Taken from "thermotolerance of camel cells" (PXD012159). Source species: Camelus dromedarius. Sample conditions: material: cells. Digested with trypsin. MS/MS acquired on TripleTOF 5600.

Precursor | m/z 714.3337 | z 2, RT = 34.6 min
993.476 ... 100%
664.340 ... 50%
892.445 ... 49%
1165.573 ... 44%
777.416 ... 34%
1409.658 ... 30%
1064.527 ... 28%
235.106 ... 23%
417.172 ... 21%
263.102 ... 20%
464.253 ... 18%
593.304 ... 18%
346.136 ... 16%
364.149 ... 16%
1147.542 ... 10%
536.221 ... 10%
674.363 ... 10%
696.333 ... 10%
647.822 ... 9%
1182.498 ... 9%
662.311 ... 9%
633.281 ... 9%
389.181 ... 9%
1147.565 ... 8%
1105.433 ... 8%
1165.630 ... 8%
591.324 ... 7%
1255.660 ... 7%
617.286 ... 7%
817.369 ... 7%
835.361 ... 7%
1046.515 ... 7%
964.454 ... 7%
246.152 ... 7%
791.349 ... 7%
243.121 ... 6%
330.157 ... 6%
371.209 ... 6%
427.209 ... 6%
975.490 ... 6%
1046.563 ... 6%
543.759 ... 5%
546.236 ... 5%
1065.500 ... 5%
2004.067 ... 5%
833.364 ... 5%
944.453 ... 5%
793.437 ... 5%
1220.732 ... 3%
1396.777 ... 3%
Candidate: DFTATDLAEFAAR
Estimated probability: 0.99
PTMs: none
Elemental formula: C63H94N16O22
Monoisotopic mass: 1426.6729 Da
Precursor error: -14.0 ppm
Share of listed intensity explained: 72%
Bonds covered: 9 of 12
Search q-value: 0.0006
From protein: 3-ketoacyl-CoA thiolase (Cadr_000027699, A0A5N4CBC4)
Position in protein: 26-38
Species: Camelus dromedarius
Observed mass: 1426.653 Da
Order not shown by the fragments: D1-F2, F10-A11, A12-R13
Annotated peaks: 246.152 [y(2)]; 464.253 [y(4)]; 593.304 [y(5)]; 664.340 [y(6)]; 777.416 [y(7)]; 892.445 [y(8)]; 993.476 [y(9)]; 1064.527 [y(10)]; 1165.573 [y(11)]; 263.102 [b(2)]; 364.149 [b(3)]; 536.221 [b(5)]; 835.361 [b(8)]; 964.454 [b(9)]; 1182.498 [b(11)]; 975.490 [y(9)-H2O]; 1046.515 [y(10)-H2O]; 1147.565 [y(11)-H2O]; 647.822 [y(12)-H2O²⁺]; 346.136 [b(3)-H2O]; 417.172 [b(4)-H2O]; 817.369 [b(8)-H2O]; 235.106 [a(2)]